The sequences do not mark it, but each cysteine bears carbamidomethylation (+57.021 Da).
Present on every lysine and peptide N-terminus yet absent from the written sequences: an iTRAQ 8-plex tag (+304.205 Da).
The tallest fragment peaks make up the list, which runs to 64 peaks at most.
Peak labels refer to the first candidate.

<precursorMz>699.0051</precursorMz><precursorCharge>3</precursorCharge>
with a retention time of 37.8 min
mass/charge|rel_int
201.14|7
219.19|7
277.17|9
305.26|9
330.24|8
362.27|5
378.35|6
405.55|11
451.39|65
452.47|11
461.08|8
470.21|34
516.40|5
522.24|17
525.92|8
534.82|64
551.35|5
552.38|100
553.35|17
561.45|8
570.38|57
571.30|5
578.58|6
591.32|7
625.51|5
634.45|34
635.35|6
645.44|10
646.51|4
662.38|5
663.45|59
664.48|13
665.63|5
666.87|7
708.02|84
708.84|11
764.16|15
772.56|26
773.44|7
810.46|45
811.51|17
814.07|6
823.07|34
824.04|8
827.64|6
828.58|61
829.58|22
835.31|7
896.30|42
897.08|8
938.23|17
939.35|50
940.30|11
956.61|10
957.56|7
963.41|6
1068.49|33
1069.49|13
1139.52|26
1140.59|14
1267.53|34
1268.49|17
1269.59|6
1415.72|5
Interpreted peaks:
451.39 → y1 +K
552.38 → y2 +T
828.58 → y4 +FE
956.61 → y5 +Q
362.27 → b1 +G
522.24 → b2 +C
810.46 → b4 +CQ
939.35 → b5 +E
470.21 → b5²⁺
1068.49 → b6 +E
534.82 → b6²⁺
1139.52 → b7 +A
570.38 → b7²⁺
1267.53 → b8 +Q
634.45 → b8²⁺
708.02 → b9²⁺ +F
772.56 → b10²⁺ +E
823.07 → b11²⁺ +T
663.45 → y3-H2O
525.92 → b6-H2O²⁺
561.45 → b7-H2O²⁺
625.51 → b8-H2O²⁺
814.07 → b11-H2O²⁺
452.47 → y1 iso1
553.35 → y2 iso1
664.48 → y3-H2O iso1
829.58 → y4 iso1
940.30 → b5 iso1
957.56 → y5 iso1
1069.49 → b6 iso1
1140.59 → b7 iso1
1268.49 → b8 iso1
Best match: GCCQEEAQFETK
How sure: confident, 99%
Close rivals: none close
PTMs: only the fixed ones
Chemical formula: C73[13C]14H139N23[15N]2O30S2
Error: -1.8 ppm
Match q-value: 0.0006
Measured neutral mass: 2093.993 Da

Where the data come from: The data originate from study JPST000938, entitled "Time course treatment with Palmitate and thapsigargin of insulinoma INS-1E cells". Sample: Rattus rattus. Recorded for this sample: material: INS-1E insulinoma cells; strain: INS-1E. Enzyme used for proteolysis: trypsin. Instrument: LTQ Orbitrap Velos; fragmentation: CID. Fragment m/z values are accurate only to about 0.5.